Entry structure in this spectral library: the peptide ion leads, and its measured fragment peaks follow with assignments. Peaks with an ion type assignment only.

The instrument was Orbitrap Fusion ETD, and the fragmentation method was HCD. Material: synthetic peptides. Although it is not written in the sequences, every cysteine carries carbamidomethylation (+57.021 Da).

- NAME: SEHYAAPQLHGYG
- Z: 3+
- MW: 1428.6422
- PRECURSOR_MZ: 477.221
110.071 (566) [imm H] / 136.076 (616) [imm Y] / 195.087 (95) [internal-HG] / 226.118 (203) [internal-PQ] / 239.101 (76) [y2] /
251.149 (233) [internal-LH] / 301.128 (43) [internal-HY] / 308.169 (46) [internal-LHG] / 321.135 (112) [b6-H2O(2+)] / 336.130 (115) [b3-H2O] /
339.201 (81) [internal-PQL] / 354.140 (420) [b3] / 377.678 (232) [y7-NH3(2+)] / 378.669 (103) [b7(2+)] / 379.209 (73) [internal-QLH] /
386.192 (999) [y7(2+)] / 433.180 (353) [y4] / 489.208 (99) [a4] / 517.202 (378) [b4] / 533.282 (170) [internal-PQLHG] /
546.265 (295) [y5] / 560.244 (143) [a5] / 570.227 (69) [b5-H2O] / 588.240 (911) [b5] / 596.276 (99) [b11(2+)] /
631.282 (129) [a6] / 641.269 (91) [b6-H2O] / 657.299 (186) [y6-NH3] / 659.277 (859) [b6] / 674.325 (183) [y6] /
696.342 (105) [internal-PQLHGY] / 771.377 (579) [y7]
$$$$
Confidence: very high

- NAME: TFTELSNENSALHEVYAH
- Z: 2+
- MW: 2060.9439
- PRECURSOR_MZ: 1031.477
110.071 (219) [imm H] / 156.076 (999) [y1] / 221.128 (535) [a2] / 227.114 (521) [y2] / 231.097 (233) [internal-TE] /
249.122 (489) [b2] / 332.157 (125) [b3-H2O] / 390.177 (381) [y3] / 461.206 (133) [b4-H2O] / 592.294 (131) [b5] /
600.274 (151) [y5-H2O] / 618.290 (211) [y5] / 755.351 (436) [y6] / 792.375 (164) [y14(2+)] / 907.418 (147) [y16(2+)] /
1022.971 (176) [prec-NH3(2+)] / 1140.536 (223) [y10] / 1383.636 (170) [y12] / 1470.651 (698) [y13] / 1583.739 (242) [y14]
$$$$
Confidence: very high